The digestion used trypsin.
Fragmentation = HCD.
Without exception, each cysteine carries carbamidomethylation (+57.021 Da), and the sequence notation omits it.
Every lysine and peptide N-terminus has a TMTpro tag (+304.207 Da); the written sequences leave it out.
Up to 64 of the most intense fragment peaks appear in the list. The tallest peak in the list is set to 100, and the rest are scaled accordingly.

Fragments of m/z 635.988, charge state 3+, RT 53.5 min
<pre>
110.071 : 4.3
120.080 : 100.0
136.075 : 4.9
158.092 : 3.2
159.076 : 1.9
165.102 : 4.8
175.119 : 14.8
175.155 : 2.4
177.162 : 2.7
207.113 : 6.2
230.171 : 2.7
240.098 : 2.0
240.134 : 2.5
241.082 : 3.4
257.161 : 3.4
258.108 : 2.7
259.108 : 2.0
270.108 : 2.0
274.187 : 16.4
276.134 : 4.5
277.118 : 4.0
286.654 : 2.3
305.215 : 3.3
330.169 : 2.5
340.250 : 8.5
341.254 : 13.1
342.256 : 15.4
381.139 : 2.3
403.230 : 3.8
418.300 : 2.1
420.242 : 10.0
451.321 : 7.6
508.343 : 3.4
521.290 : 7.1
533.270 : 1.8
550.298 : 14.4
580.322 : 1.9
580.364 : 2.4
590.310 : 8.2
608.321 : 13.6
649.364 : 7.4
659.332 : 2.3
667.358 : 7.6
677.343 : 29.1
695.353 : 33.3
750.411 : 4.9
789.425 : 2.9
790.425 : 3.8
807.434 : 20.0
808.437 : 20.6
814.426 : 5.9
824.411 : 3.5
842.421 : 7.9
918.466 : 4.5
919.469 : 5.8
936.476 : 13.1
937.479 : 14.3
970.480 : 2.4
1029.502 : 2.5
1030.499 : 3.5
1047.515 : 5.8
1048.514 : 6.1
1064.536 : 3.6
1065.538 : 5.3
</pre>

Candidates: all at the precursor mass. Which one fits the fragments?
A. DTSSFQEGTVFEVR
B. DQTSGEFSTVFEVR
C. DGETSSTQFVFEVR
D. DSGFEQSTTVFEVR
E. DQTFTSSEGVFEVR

A. For the b and y ions, the match counts are 15 for A, 7 for B, 6 for C, 7 for D and 6 for E.

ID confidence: high
Fragment annotation: 120.080 is immonium F | 695.353 is b4 | 677.343 is b4-H2O | 808.437 is y7 isotope | 807.434 is y7 | 274.187 is y2 | 175.119 is y1 | 550.298 is y4 | 937.479 is y8 isotope | 608.321 is b3 | 936.476 is y8 | 420.242 is b1 | 590.310 is b3-H2O | 842.421 is b5 | 667.358 is a4 | 649.364 is y5 | 521.290 is b2 | 1048.514 is y9-NH3 isotope | 814.426 is a5 | 1047.515 is y9-NH3 | 750.411 is y6 | 918.466 is y8-H2O | 276.134 is internal FQ | 277.118 is internal FE | 403.230 is y3 | 1064.536 is y9 | 824.411 is b5-H2O | 257.161 is y2-NH3 | 305.215 is cleaved tag | 158.092 is y1-NH3 | 789.425 is y7-H2O | 258.108 is internal QE | 970.480 is b6 | 259.108 is internal FE-H2O | 240.098 is internal QE-H2O | 159.076 is internal GT | 580.322 is a3 | 533.270 is y4-NH3